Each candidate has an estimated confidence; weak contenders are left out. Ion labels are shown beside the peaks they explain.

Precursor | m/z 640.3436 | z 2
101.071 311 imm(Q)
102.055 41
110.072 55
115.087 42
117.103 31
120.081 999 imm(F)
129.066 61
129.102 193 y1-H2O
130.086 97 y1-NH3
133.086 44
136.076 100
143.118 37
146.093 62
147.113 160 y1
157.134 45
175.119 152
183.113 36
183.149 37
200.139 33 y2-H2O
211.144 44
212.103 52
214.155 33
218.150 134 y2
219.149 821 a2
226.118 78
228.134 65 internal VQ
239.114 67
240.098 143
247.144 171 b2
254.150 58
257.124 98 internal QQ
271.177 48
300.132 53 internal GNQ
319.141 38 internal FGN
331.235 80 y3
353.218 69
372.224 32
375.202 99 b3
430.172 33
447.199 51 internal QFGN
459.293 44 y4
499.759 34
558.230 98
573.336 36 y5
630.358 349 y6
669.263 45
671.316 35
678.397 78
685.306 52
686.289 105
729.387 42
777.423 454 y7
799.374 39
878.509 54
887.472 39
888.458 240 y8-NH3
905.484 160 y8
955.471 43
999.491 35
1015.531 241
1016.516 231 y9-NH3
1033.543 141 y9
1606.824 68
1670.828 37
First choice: FVQQFGNQLAK
Match probability: 0.99
Modified residues: none; Calculated monoisotopic mass: 1278.6721 Da; Precursor error: +0.4 ppm; Bond coverage: 9 of 10; Observed mass: 1278.673 Da; Order not fixed by the main ion series: F1-V2

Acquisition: Proteins were subjected to digestion with trypsin. These spectra were measured on Q Exactive. These are deconvoluted peaks, so an ion of higher charge, the precursor included, can appear at its 1+ m/z.